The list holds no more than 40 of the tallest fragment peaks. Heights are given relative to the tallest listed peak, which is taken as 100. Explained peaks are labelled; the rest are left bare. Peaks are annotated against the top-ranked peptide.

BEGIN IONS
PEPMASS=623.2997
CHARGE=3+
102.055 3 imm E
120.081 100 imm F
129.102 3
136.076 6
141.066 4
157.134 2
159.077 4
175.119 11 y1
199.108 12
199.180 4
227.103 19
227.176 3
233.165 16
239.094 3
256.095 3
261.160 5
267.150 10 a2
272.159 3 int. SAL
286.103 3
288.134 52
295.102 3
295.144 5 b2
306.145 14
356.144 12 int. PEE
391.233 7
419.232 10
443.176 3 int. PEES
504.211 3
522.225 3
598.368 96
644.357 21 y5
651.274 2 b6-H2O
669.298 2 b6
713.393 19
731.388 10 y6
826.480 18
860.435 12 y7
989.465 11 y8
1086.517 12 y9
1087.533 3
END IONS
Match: FFTDSALPEESPQMLR
Match confidence: near certain
Calculated monoisotopic mass: 1866.8822 Da | Error: -2.6 ppm | Explained intensity: 41% | Backbone bonds with an ion: 8 of 15 | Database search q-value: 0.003 | Protein's organism: Bacillus subtilis | Stretches of unproven order: T3-A6, P12-L15

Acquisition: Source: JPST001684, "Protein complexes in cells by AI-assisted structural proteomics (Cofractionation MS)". Source species: Bacillus subtilis subsp. subtilis str. 168. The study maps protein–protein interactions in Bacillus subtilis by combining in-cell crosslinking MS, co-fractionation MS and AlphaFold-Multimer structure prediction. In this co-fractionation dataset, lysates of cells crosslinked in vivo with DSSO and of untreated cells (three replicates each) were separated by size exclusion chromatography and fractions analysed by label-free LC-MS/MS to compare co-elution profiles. Sample details: strain: 168. The protease used was trypsin. What were the spectra measured on? Q Exactive.